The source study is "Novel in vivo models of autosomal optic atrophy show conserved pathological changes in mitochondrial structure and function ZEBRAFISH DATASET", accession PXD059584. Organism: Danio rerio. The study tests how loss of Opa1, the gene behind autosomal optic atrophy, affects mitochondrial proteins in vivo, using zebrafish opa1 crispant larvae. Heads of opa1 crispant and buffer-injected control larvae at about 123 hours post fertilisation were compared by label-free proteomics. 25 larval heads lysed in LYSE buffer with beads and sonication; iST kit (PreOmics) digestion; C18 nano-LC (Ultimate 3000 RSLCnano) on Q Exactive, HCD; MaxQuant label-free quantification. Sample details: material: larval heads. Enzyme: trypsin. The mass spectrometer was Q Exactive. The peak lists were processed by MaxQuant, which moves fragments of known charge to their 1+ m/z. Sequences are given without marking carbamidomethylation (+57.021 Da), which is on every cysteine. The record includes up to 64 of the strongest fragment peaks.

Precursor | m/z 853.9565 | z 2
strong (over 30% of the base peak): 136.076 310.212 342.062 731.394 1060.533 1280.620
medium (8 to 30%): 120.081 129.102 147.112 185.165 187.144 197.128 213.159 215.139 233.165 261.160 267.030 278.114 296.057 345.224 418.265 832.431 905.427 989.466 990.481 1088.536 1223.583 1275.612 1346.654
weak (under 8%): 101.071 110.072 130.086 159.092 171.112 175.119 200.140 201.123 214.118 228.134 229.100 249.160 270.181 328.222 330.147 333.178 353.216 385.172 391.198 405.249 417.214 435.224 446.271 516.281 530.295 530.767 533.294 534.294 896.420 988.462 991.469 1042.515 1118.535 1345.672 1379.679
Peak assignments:
mz,ion
147.11,y1
418.27,y4
533.29,y5
731.39,y7
832.43,y8
1060.53,y10
530.77,y10^2+
1223.58,y11
1280.62,y12
1379.68,y13
215.14,b2
328.22,b3
129.10,y1-18
130.09,y1-17
1042.52,y10-18
197.13,b2-18
310.21,b3-18
187.14,a2
185.17,internal-LV-28
201.12,internal-SI
213.16,internal-LV
229.10,internal-PM
270.18,internal-LVG
330.15,internal-PMT
385.17,internal-PTDA
417.21,internal-VGYP
136.08,imm(Y)
First choice: ITLVGYPMTPTDASIK (0.99)
PTMs: none; Precursor mass error: +1.4 ppm; Share of listed intensity explained: 55%; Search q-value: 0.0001; Protein: Aggrecan core protein isoform X1 (acana, A0AC58G0T4); Location: 106-121; Measured neutral mass: 1705.898 Da